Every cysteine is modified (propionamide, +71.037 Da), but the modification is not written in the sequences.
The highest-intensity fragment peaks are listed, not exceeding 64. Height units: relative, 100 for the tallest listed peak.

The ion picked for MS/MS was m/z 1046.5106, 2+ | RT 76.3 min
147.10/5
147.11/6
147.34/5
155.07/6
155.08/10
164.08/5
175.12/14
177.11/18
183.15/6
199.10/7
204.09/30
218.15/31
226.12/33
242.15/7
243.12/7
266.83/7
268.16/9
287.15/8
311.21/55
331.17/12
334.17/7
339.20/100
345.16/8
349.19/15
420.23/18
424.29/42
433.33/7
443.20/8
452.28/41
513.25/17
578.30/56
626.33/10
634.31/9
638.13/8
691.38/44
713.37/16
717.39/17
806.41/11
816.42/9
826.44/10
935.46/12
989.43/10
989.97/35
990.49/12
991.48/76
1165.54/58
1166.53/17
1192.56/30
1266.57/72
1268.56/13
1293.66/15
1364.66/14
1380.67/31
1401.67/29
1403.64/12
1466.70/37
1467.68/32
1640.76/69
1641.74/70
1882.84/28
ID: LPGAICSLTCGGADIGTAMAK 90%
Formula: C87H150N24O29S3; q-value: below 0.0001; Protein's organism: Homo sapiens; Measured neutral mass: 2091.007 Da
Fragment ions:
y1+	147.11
internal-PG	155.08
a2+	183.15
y2+	218.15
internal-PGA	226.12
internal-GAI	242.15
b3+	268.16
a4+	311.21
b4+	339.20
y3+	349.19
y4+	420.23
a5+	424.29
b5+	452.28
internal-PGAIC	513.25
y6+	578.30
b6+	626.33
y7+	691.38
b7+	713.37
y8+	806.41
b8+	826.44
y20++	989.97
y11+	991.48
y12+	1165.54
y13+	1266.57
y15+	1466.70
y16+	1640.76

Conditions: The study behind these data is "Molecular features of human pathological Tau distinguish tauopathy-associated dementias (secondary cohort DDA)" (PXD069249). The sample derives from Homo sapiens. Conditions of this sample: material: brain tissue, Brodmann area 39; extract: sarkosyl-insoluble fraction; clinical group: Pick's disease. Digestion was done with trypsin. The fragmentation method was HCD, and the measurements were made on Q Exactive HF.